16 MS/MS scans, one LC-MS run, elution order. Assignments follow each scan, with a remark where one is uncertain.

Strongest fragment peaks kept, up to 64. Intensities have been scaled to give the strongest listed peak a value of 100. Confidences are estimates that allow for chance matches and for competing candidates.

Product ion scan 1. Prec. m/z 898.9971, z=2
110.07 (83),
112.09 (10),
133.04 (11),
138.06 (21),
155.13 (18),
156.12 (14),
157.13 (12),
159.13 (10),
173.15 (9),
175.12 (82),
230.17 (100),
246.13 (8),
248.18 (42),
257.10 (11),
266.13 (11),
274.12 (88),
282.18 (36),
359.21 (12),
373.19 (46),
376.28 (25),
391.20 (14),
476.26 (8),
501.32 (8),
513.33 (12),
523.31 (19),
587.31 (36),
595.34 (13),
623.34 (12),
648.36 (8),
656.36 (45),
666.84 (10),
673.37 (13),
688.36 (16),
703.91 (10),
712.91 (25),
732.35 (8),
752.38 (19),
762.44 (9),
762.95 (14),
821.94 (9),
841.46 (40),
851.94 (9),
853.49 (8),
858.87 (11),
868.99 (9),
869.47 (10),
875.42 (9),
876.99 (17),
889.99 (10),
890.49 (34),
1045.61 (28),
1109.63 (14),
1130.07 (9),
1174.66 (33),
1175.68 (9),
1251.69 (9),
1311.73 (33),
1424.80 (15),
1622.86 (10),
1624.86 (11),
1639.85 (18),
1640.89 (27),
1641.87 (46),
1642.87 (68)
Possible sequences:
1) LC[Carbamidomethyl]VLHEK[TMT6plex]TPVSER, 99%
Precursor mass error: -1.2 ppm; From protein: Albumin (ALB, P49822); Organism: Canis lupus; Neutral mass: 1795.980 Da
What each peak is:
H immonium 110.07
R-NH3 immonium 112.09
C(cam) immonium 133.04
y1 175.12
intact tag 230.17
a2 246.13
b2 274.12
b3 373.19
y3 391.20
y7++ 523.31
y5 587.31
a5 595.34
b5 623.34
y9++ 656.36
y6 688.36
b10++ 703.91
y10++ 712.91
b6 752.38
y11++ 762.44
y11++ isotope 762.95
precursor-H2O++ 889.99
precursor-NH3++ 890.49
y7 1045.61
b7 1109.63
y8 1174.66
y9 1311.73
y10 1424.80
b12 1622.86

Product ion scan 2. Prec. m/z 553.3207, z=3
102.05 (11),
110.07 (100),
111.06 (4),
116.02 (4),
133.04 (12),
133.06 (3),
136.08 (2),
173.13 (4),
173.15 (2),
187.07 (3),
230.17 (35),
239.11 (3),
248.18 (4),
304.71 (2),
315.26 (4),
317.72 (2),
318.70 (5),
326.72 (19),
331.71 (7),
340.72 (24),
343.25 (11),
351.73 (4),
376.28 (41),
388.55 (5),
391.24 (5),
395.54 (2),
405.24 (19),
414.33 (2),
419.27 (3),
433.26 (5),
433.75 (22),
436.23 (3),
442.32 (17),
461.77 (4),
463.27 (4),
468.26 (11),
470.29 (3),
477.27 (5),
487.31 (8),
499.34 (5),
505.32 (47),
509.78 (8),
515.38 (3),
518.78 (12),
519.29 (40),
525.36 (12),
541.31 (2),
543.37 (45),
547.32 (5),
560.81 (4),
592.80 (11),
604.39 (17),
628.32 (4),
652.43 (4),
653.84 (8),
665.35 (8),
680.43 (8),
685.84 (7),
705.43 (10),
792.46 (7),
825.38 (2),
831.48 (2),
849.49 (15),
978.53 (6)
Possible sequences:
1) [TMT6plex]-LVTHEGSTVEK[TMT6plex], 99%
Precursor mass error: -3.0 ppm; Neutral mass: 1656.940 Da
What each peak is:
E immonium 102.05
H immonium 110.07
EG internal 187.07
intact tag 230.17
TH internal 239.11
a1 315.26
b4-H2O++ 331.71
b4++ 340.72
b1 343.25
y1 376.28
b5++ 405.24
a2 414.33
b6++ 433.75
b2 442.32
b7-H2O++ 468.26
b7++ 477.27
y2-H2O 487.31
y2 505.32
a3 515.38
b8-H2O++ 518.78
b3-H2O 525.36
b3 543.37
precursor-H2O+++ 547.32
y3 604.39
a4 652.43
b4 680.43
y4 705.43
y5 792.46
y6-H2O 831.48
y6 849.49
y7 978.53

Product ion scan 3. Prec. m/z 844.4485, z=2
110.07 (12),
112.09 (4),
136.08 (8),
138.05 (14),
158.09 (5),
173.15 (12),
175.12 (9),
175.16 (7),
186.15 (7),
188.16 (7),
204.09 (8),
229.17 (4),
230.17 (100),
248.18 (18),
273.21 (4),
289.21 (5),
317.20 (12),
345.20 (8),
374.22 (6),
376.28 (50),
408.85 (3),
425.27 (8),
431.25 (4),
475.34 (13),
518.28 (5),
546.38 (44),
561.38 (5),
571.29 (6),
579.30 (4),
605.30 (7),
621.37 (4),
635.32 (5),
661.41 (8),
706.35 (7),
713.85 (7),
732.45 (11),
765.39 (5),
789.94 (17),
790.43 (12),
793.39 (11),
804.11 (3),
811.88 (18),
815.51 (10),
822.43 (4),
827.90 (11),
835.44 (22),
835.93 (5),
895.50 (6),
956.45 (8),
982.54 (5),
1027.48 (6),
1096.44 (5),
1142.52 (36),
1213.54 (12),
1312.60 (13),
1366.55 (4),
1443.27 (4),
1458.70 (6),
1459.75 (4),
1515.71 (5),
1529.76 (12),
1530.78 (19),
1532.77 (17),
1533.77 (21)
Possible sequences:
1) [TMT6plex]-SGGSSTSYADAVK[TMT6plex], 99%
Precursor mass error: -0.3 ppm; Neutral mass: 1686.882 Da
What each peak is:
Y immonium 136.08
intact tag 230.17
a1 289.21
b1 317.20
b2 374.22
y1 376.28
b3 431.25
y2 475.34
b4 518.28
y3 546.38
b5 605.30
y4 661.41
b6 706.35
y5 732.45
a7 765.39
b7 793.39
precursor-H2O++ 835.44
precursor-NH3++ 835.93
y6 895.50
b8 956.45
y7 982.54
b9 1027.48
b10 1142.52
b11 1213.54
b12 1312.60

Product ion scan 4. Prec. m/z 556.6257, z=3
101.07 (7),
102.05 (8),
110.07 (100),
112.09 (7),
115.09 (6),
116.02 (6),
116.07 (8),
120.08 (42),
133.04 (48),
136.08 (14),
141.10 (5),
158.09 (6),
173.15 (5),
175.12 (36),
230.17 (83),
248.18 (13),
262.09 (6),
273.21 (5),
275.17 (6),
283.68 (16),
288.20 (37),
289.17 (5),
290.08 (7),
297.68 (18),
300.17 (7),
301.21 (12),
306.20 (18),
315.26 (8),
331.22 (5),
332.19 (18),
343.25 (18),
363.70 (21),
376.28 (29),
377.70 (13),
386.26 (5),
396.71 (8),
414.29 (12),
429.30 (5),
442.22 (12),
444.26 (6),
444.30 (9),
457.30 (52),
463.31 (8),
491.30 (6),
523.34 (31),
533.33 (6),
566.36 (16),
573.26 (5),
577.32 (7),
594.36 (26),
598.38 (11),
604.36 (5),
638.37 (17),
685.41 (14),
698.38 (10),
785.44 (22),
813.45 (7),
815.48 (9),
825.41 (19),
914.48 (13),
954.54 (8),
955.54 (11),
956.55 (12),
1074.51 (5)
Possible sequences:
1) [TMT6plex]-INHC[Carbamidomethyl]EFDK[TMT6plex]F, 99%
Precursor mass error: +0.6 ppm; Neutral mass: 1666.855 Da
What each peak is:
E immonium 102.05
H immonium 110.07
F immonium 120.08
C(cam) immonium 133.04
intact tag 230.17
C[Carbamidomethyl]E-CO internal 262.09
b3-NH3++ 289.17
C[Carbamidomethyl]E internal 290.08
b3++ 297.68
a1 315.26
b1 343.25
b4++ 377.70
a2 429.30
b5++ 442.22
b2 457.30
y2 523.34
a3 566.36
b7++ 573.26
b3 594.36
y3 638.37
y4 785.44
y5 914.48
y6 1074.51

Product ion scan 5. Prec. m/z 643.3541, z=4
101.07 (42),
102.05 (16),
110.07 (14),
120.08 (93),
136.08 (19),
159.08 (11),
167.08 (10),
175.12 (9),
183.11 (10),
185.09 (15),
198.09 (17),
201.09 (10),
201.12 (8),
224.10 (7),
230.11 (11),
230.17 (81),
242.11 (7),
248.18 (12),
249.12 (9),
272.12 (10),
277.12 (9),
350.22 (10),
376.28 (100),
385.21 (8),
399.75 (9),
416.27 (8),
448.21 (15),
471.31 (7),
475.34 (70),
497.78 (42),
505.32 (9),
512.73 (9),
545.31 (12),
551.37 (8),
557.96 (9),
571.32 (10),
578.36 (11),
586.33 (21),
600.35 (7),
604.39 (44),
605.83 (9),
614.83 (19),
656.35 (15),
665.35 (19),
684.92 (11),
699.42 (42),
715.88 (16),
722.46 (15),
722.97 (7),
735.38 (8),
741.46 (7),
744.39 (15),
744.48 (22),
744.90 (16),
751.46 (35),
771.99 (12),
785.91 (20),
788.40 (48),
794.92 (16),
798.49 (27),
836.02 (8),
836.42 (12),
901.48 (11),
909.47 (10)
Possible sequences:
1) [TMT6plex]-YK[TMT6plex]EDFSTTGTTQFEVK[TMT6plex] selected as M+2, 99%
Neutral mass: 2569.387 Da (M+2 peak)
What each peak is:
Q immonium 101.07
E immonium 102.05
F immonium 120.08
Y immonium 136.08
TG internal 159.08
TQ internal 230.11
intact tag 230.17
FE-CO internal 249.12
FE internal 277.12
y1 376.28
y2 475.34
b4++ 497.78
b5++ 571.32
y3 604.39
b6-H2O++ 605.83
b6++ 614.83
b7-H2O++ 656.35
b7++ 665.35
b8++ 715.88
b9-H2O++ 735.38
b9++ 744.39
y4 751.46
b10-H2O++ 785.91
b10++ 794.92
b12++ 909.47

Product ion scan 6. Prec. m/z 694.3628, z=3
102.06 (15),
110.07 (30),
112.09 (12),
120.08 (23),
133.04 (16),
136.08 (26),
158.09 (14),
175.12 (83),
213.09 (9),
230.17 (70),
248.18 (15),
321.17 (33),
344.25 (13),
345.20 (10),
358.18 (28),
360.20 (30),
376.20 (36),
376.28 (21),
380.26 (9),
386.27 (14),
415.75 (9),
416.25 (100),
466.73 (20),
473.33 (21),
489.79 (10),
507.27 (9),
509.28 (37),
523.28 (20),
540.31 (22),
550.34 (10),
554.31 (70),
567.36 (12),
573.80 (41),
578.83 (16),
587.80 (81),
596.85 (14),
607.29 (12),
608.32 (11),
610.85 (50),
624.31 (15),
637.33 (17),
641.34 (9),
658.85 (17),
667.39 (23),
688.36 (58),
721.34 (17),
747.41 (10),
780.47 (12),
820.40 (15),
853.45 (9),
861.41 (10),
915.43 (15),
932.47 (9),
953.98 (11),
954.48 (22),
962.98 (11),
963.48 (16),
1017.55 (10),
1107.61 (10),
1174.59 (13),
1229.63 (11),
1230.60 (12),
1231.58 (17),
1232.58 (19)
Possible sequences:
1) [TMT6plex]-K[TMT6plex]EDFELLC[Carbamidomethyl]P[Oxidation]DGQR, 40%
2) none of these, 60%
Neutral mass: 2080.067 Da
What each peak is:
E immonium 102.06
R-NH3 immonium 112.09
F immonium 120.08
C(cam) immonium 133.04
y1-NH3 158.09
y1 175.12
intact tag 230.17
y3 360.20
b3++ 416.25
b4++ 489.79
b5++ 554.31
b6++ 610.85
b7++ 667.39
precursor-H2O+++ 688.36
b8++ 747.41
b12++ 953.98
b12++ isotope 954.48
b5 1107.61
y10-H2O 1232.58

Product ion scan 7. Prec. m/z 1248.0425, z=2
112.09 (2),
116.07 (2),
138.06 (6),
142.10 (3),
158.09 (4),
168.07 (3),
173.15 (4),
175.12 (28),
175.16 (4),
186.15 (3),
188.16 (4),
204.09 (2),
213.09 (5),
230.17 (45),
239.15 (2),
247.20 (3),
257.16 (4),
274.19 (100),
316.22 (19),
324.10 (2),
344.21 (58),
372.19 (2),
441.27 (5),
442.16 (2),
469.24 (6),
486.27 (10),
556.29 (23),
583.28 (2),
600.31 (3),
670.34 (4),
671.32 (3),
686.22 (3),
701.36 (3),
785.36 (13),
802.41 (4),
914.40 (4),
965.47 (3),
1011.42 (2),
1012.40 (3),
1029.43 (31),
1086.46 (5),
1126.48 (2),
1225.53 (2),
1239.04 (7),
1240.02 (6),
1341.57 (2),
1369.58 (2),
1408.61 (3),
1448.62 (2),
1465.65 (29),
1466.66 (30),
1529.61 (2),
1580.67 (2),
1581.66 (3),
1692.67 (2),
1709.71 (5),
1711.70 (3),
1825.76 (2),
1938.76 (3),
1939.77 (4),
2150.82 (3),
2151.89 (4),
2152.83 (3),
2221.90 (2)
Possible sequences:
1) [TMT6plex]-NPDNDEN[Deamidated]GPWC[Carbamidomethyl]YTTNPDVR selected as M+1, 90%
Neutral mass: 2494.070 Da (M+1 peak)
What each peak is:
R-NH3 immonium 112.09
y1-NH3 158.09
y1 175.12
PD internal 213.09
intact tag 230.17
y2-NH3 257.16
y2 274.19
a1 316.22
C[Carbamidomethyl]Y internal 324.10
b1 344.21
y3-NH3 372.19
b2 441.27
PDND internal 442.16
y4-NH3 469.24
y4 486.27
b3 556.29
y5-NH3 583.28
y5 600.31
b4 670.34
PDNDEN[Deamidated] internal 686.22
y6 701.36
b5 785.36
y7 802.41
b6 914.40
y8 965.47
b7-H2O 1011.42
b7-NH3 1012.40
b7 1029.43
b8 1086.46
precursor-NH3++ 1239.04
b10 1369.58
y12-NH3 1448.62
y12 1465.65
y12 isotope 1466.66
b11 1529.61
y13 1580.67
y13 isotope 1581.66
b12 1692.67
y14 1709.71

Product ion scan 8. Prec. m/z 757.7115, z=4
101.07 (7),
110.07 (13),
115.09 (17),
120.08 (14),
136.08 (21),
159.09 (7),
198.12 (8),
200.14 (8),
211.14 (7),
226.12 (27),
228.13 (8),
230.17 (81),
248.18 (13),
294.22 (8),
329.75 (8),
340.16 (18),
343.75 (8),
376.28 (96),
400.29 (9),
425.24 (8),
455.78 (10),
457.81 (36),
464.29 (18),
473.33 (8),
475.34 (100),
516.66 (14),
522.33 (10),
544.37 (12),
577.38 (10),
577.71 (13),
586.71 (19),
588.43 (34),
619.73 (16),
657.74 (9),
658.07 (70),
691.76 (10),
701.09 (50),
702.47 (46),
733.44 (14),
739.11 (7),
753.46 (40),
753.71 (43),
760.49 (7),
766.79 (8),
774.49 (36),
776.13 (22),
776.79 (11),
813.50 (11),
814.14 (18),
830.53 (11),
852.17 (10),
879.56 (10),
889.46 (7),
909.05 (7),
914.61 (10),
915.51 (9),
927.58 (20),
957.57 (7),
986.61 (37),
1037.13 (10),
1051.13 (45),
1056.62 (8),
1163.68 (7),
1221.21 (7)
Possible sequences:
1) [TMT6plex]-K[TMT6plex]VLDEFK[TMT6plex]PLVDEPQNLVK[TMT6plex], 99%
Precursor mass error: -0.7 ppm; From protein: Albumin (ALB, P49822); Organism: Canis lupus; Neutral mass: 3026.817 Da
What each peak is:
Q immonium 101.07
F immonium 120.08
PQ-CO internal 198.12
NL-CO internal 200.14
PL internal 211.14
PQ internal 226.12
NL internal 228.13
intact tag 230.17
b1++ 294.22
PQN internal 340.16
b2++ 343.75
y1 376.28
b3++ 400.29
PLVD internal 425.24
y6-NH3++ 455.78
b4++ 457.81
y6++ 464.29
y2 475.34
b7+++ 516.66
b5++ 522.33
b9+++ 586.71
y3 588.43
b10+++ 619.73
b11+++ 658.07
b12+++ 701.09
y4 702.47
b13+++ 733.44
precursor-NH3++++ 753.46
precursor-NH3++++ isotope 753.71
b7++ 774.49
b14+++ 776.13
y5-NH3 813.50
b15+++ 814.14
y5 830.53
b9++ 879.56
b4 914.61
y6 927.58
b11++ 986.61
b12++ 1051.13
y7 1056.62
b14++ 1163.68
y17++ 1221.21

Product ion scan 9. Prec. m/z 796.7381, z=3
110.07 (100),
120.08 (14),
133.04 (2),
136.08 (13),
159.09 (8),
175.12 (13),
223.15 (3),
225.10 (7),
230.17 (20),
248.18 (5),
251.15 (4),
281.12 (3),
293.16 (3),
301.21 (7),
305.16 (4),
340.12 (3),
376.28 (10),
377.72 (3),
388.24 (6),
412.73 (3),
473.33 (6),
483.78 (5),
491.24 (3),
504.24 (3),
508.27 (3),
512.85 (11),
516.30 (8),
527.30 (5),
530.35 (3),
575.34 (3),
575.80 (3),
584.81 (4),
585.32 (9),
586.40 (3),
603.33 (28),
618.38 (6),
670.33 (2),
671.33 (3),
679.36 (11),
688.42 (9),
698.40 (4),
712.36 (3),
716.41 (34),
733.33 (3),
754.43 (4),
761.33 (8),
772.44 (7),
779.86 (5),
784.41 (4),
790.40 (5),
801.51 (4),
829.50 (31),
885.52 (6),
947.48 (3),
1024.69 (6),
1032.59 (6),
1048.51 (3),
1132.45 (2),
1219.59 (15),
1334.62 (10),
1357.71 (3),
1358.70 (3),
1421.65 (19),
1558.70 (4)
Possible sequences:
1) [TMT6plex]-ASQSLLHSN[Deamidated]GNTYLYWFR selected as M+1, 90%
Neutral mass: 2387.192 Da (M+1 peak)
What each peak is:
H immonium 110.07
F immonium 120.08
Y immonium 136.08
W immonium 159.09
y1 175.12
LH-CO internal 223.15
HS internal 225.10
intact tag 230.17
LH internal 251.15
b1 301.21
y2-NH3 305.16
HSN[Deamidated] internal 340.12
b2 388.24
b7++ 483.78
y3-NH3 491.24
y3 508.27
b3 516.30
b8++ 527.30
a4 575.34
b9-H2O++ 575.80
b9++ 584.81
b4-H2O 585.32
b4 603.33
y4 671.33
a5 688.42
b5-H2O 698.40
b12-NH3++ 712.36
b5 716.41
y12++ 779.86
y5 784.41
precursor-H2O+++ 790.40
a6 801.51
b6 829.50
y6 947.48
y7 1048.51
y9 1219.59
y10 1334.62
y11 1421.65
y12 1558.70

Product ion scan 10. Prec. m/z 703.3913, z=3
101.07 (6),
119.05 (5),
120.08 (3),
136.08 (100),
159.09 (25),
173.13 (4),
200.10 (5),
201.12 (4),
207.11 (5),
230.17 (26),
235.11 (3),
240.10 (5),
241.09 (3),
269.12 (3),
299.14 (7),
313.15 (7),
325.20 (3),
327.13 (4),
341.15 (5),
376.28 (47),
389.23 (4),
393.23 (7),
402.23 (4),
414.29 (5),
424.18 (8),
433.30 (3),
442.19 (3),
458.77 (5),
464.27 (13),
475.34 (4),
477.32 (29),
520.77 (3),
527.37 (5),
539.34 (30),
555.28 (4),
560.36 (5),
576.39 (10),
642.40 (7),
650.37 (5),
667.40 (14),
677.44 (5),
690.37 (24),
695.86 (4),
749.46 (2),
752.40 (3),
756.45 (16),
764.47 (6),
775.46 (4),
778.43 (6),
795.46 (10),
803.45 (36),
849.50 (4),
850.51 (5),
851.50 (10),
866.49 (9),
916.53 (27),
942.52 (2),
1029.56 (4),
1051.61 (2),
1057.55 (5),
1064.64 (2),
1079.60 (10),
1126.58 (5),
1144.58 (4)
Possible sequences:
1) [TMT6plex]-YAPELLYYAQQYK[TMT6plex], 99%
Precursor mass error: +5.9 ppm; From protein: Albumin (ALB, P49822); Organism: Canis lupus; Neutral mass: 2107.152 Da
What each peak is:
Q immonium 101.07
Y immonium 136.08
AQ internal 200.10
YA-CO internal 207.11
intact tag 230.17
YA internal 235.11
YY-CO internal 299.14
YY internal 327.13
y1 376.28
b1 393.23
b2 464.27
y2 539.34
y3-NH3 650.37
y3 667.40
b4 690.37
a5 775.46
y4-NH3 778.43
y4 795.46
b5 803.45
y5 866.49
b6 916.53
y6 1029.56
a7 1051.61
b7 1079.60

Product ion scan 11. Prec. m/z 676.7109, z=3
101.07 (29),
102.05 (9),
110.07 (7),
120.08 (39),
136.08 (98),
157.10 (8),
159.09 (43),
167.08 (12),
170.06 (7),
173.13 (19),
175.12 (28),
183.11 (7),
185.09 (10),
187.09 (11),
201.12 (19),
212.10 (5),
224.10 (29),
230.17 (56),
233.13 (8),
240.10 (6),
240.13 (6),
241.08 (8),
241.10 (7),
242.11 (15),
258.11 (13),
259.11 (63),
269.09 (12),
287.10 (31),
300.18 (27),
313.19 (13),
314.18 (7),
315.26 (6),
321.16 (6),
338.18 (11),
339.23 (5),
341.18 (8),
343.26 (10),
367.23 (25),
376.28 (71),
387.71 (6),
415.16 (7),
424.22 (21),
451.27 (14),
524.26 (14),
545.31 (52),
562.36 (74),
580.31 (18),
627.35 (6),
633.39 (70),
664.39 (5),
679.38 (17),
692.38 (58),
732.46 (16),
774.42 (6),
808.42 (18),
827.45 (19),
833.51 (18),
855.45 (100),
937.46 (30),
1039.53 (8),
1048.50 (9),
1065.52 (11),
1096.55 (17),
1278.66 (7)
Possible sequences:
1) [TMT6plex]-ISDFYPSGVTVAWK[TMT6plex], 99%
Precursor mass error: -1.2 ppm; Neutral mass: 2027.111 Da
What each peak is:
F immonium 120.08
Y immonium 136.08
GV internal 157.10
W immonium 159.09
PS-H2O internal 167.08
VT-CO internal 173.13
VT-H2O internal 183.11
PS internal 185.09
VT internal 201.12
PSG-H2O internal 224.10
intact tag 230.17
PSG internal 242.11
a1 315.26
PSGV internal 341.18
b1 343.26
y1 376.28
b3 545.31
y2 562.36
y3 633.39
a4 664.39
b4 692.38
y4 732.46
a5 827.45
y5 833.51
b5 855.45
b7 1039.53
b8 1096.55
b10-H2O 1278.66

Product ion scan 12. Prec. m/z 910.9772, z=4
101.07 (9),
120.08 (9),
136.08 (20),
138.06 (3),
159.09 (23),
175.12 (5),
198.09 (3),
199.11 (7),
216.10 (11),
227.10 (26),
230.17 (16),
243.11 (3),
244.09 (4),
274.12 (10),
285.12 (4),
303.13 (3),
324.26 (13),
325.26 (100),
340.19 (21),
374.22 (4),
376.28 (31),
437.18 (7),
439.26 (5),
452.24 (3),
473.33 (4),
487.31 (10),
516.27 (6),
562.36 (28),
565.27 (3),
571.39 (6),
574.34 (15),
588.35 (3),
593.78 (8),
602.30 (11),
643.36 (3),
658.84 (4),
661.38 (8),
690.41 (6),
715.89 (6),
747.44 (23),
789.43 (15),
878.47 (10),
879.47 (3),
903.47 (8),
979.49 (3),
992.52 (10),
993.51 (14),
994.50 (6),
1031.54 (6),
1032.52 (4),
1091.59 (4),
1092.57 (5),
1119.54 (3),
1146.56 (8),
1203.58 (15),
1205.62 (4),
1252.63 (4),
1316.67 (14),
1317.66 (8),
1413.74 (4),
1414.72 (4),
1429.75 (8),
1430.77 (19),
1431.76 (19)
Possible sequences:
1) [TMT6plex]-GSLSSQNQDGILSQSW[Oxidation]YIPELVNMGQWK[TMT6plex] selected as M+1, 90%
From protein: Complement C3 (C3, A0A8C0NYP3); Organism: Canis lupus; Neutral mass: 3639.880 Da (M+1 peak)
What each peak is:
Q immonium 101.07
Y immonium 136.08
W immonium 159.09
SQ-H2O internal 198.09
PE-CO internal 199.11
SQ internal 216.10
PE internal 227.10
intact tag 230.17
QN internal 243.11
QD internal 244.09
SSQ-H2O internal 285.12
SSQ internal 303.13
IPE internal 340.19
b2 374.22
y1 376.28
PELV internal 439.26
b3 487.31
y2 562.36
b4 574.34
b5-H2O 643.36
b5 661.38
y3 690.41
y10++ 715.89
y4 747.44
b6 789.43
y5 878.47
b7 903.47
y6 992.52
b8 1031.54
y7 1091.59
b9 1146.56
b10 1203.58
b11 1316.67
y10-NH3 1413.74
b12 1429.75
y10 1430.77

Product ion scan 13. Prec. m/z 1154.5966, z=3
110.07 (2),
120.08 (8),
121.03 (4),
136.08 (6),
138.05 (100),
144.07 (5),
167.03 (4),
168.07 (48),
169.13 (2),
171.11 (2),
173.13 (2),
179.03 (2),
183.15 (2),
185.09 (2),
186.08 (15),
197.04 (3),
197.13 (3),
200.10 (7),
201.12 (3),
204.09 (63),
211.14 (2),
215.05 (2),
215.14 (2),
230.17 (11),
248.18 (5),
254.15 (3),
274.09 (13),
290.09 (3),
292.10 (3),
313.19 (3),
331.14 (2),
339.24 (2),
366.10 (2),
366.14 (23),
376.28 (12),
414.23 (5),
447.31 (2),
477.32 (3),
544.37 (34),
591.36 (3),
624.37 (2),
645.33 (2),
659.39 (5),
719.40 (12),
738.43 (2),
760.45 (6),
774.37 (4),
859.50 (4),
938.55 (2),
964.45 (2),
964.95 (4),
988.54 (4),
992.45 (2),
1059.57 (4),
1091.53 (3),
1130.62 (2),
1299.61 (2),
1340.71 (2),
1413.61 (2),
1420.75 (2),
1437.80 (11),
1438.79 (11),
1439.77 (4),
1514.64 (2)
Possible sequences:
1) AQLTPLPPSTYVEFAVAATDC[Carbamidomethyl]VAAEVTDPAK[TMT6plex], 90%
Precursor mass error: +1.2 ppm; From protein: Alpha-2-HS-glycoprotein (AHSG, A0A8C0P2U0); Organism: Canis lupus; Neutral mass: 3460.768 Da
What each peak is:
F immonium 120.08
Y immonium 136.08
b2 200.10
intact tag 230.17
b3 313.19
C[Carbamidomethyl]VA internal 331.14
y1 376.28
b4 414.23
y2 447.31
y3 544.37
b6 624.37
y4 659.39
y5 760.45
y6 859.50
y7 988.54
y8 1059.57
y9 1130.62

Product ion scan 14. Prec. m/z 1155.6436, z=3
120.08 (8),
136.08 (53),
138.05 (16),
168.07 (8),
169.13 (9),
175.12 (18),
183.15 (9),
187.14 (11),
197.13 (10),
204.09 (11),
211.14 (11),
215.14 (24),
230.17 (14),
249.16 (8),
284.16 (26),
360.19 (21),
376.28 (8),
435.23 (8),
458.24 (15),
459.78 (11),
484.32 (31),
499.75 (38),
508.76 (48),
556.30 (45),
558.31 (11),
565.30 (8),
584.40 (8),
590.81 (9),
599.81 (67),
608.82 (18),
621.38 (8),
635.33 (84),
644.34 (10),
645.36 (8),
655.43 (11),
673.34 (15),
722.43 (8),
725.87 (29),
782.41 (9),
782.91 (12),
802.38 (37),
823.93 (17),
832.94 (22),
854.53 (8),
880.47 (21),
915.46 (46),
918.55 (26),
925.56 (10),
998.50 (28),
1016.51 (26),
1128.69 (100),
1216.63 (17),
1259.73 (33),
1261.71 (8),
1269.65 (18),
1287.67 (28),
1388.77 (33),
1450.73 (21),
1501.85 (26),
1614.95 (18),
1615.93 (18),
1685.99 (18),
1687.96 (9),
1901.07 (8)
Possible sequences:
1) [TMT6plex]-GGVDDELTLSAYITIALLEMPLPVTHPLVR selected as M+2, 99%
From protein: Pregnancy zone protein-like (LOC611458, A0A8P0NTM6); Organism: Canis lupus; Neutral mass: 3463.909 Da (M+2 peak)
What each peak is:
Y immonium 136.08
PV-CO internal 169.13
y1 175.12
PL-CO internal 183.15
LT-CO internal 187.14
PV internal 197.13
PL internal 211.14
LT internal 215.14
intact tag 230.17
y8++ 459.78
y4 484.32
b4 558.31
y5 621.38
b5 673.34
y6 722.43
b6 802.38
b7 915.46
y8 918.55
b8-H2O 998.50
b8 1016.51
y10 1128.69
b10 1216.63
y11 1259.73
b11-H2O 1269.65
b11 1287.67
y12 1388.77
b12 1450.73
y13 1501.85
y14 1614.95
y15 1685.99

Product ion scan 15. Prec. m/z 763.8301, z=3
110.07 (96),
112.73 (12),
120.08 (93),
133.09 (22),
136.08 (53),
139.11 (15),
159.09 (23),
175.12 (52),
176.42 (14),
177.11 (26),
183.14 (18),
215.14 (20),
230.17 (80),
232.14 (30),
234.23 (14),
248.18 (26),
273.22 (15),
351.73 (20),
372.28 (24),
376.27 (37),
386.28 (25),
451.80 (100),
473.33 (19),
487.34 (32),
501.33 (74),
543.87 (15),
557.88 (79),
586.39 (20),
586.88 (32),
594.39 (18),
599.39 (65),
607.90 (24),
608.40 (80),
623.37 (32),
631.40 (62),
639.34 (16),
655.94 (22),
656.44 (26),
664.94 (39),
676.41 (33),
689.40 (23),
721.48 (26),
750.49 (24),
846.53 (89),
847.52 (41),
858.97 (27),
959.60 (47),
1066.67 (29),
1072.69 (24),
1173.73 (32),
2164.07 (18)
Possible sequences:
1) [TMT6plex]-AK[TMT6plex]LMVLTLLGLGLALFR selected as M+2, 99%
From protein: Paraoxonase (PON1, A0A8C0NUH5); Organism: Canis lupus; Neutral mass: 2288.468 Da (M+2 peak)
What each peak is:
F immonium 120.08
y1 175.12
LT internal 215.14
intact tag 230.17
a1 273.22
b3++ 386.28
b4++ 451.80
b5++ 501.33
b6++ 557.88
b7-H2O++ 599.39
b7++ 608.40
b8-H2O++ 655.94
b8-NH3++ 656.44
b8++ 664.94
y6 676.41
b9++ 721.48
y8 846.53
y9 959.60
y10 1072.69
y11 1173.73

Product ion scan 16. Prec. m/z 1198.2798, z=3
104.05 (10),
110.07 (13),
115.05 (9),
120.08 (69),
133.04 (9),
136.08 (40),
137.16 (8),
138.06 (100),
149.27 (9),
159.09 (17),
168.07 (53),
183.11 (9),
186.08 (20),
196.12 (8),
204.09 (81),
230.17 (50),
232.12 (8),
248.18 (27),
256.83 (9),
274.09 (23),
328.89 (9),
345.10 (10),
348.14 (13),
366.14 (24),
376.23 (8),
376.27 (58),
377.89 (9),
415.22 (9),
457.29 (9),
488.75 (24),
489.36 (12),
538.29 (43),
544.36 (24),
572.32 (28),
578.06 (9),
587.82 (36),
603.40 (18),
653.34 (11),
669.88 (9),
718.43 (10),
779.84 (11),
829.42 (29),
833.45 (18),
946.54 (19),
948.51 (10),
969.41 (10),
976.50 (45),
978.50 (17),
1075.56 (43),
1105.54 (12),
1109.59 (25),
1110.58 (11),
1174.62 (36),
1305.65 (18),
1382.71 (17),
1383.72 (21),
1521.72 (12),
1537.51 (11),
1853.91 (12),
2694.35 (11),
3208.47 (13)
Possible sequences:
1) [TMT6plex]-NIDQEFVVMFSVVDENLSWYLDDNIK[TMT6plex] selected as M+2, 98%
Neutral mass: 3591.818 Da (M+2 peak)
What each peak is:
M immonium 104.05
F immonium 120.08
Y immonium 136.08
W immonium 159.09
intact tag 230.17
DDN internal 345.10
y1 376.27
b2 457.29
y2 489.36
b3 572.32
y3 603.40
y4 718.43
b5 829.42
y5 833.45
y6 946.54
b6 976.50
b7 1075.56
y7 1109.59
b8 1174.62
b9 1305.65
y9 1382.71
y9 isotope 1383.72
y13 1853.91

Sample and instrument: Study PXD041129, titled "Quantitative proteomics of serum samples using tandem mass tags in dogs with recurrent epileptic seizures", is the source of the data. The specimen is from Canis lupus. Serum proteomes of dogs were compared across four groups: healthy controls, idiopathic epilepsy with antiepileptic medication, idiopathic epilepsy without medication, and structural epilepsy. Samples were labeled with TMT six-plex and pooled with an internal standard. Protease: trypsin. The measurements were made on Q Exactive.